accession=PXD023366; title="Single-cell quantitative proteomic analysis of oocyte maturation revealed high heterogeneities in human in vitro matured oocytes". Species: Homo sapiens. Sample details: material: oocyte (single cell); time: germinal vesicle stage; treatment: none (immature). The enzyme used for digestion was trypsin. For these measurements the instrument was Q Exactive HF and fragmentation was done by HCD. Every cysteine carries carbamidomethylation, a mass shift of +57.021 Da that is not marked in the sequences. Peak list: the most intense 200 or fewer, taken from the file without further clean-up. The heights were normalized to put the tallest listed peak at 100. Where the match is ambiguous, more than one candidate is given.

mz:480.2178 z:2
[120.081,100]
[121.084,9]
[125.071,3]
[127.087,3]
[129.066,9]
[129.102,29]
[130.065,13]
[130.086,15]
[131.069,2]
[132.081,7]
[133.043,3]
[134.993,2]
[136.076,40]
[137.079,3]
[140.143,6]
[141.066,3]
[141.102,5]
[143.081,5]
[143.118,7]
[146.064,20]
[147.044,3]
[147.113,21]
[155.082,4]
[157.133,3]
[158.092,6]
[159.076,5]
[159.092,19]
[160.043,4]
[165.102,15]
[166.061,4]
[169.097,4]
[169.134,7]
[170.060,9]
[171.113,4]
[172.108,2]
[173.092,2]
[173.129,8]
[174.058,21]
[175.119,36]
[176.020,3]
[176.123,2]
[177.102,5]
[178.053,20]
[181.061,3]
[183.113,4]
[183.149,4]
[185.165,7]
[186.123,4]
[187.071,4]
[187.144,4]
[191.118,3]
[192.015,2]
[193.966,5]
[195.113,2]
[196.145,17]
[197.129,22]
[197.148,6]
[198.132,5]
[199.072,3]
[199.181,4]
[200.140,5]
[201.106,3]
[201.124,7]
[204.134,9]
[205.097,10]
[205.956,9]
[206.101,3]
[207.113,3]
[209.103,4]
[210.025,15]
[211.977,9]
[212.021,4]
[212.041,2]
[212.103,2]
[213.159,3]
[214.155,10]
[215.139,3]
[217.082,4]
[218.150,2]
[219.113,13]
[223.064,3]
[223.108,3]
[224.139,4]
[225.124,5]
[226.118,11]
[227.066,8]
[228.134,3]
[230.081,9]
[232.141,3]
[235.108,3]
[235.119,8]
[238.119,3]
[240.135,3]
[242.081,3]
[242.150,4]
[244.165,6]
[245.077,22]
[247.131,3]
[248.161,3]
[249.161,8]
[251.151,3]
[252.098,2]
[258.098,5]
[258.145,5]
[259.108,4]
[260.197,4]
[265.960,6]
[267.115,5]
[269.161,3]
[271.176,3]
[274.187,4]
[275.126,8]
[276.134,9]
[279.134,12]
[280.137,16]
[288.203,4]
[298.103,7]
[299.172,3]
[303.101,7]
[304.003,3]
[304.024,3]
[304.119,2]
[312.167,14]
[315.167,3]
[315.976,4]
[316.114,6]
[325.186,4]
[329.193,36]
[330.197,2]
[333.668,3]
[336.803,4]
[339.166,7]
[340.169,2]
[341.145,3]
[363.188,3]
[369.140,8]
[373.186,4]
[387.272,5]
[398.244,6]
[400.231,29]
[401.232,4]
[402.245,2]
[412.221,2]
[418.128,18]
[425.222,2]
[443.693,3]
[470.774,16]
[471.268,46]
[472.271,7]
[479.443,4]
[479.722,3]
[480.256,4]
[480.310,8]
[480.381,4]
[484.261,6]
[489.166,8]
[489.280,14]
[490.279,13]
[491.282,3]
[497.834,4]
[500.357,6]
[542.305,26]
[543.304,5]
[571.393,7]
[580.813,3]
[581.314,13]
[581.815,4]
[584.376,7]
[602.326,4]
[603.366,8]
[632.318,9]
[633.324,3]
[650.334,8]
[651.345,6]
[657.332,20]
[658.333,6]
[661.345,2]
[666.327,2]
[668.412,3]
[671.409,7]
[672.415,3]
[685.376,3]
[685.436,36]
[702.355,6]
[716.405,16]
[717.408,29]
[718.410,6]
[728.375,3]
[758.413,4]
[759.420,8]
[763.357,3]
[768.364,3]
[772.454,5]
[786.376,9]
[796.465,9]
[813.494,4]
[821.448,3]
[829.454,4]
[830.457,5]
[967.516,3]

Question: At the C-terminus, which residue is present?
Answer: R (arginine).

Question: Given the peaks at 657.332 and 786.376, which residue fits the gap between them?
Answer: The separation is 129.044, consistent with glutamate (E) at residue mass 129.043.

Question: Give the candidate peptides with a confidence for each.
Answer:
- [+42.0106]-MEDAAAPGR 0.99

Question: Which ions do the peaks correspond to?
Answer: 471.268 = y5, 175.119 = y1, 329.193 = y3, 400.231 = y4, 542.305 = y6, 174.058 = b1, 146.064 = a1, 657.332 = y7, 418.128 = b3, 312.167 = y3-17, 226.118 = internal APG, 786.376 = y8, 489.166 = b4, 298.103 = internal EDA-18, 472.271 = y5 isotope, 303.101 = b2, 658.333 = y7 isotope, 158.092 = y1-17, 316.114 = internal EDA, 543.304 = y6 isotope, 401.232 = y4 isotope, 240.135 = internal AAP, 232.141 = y2, 768.364 = y8-18, 176.123 = y1 isotope, 330.197 = y3 isotope

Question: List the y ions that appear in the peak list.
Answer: y1, y2, y3, y4, y5, y6, y7 and y8.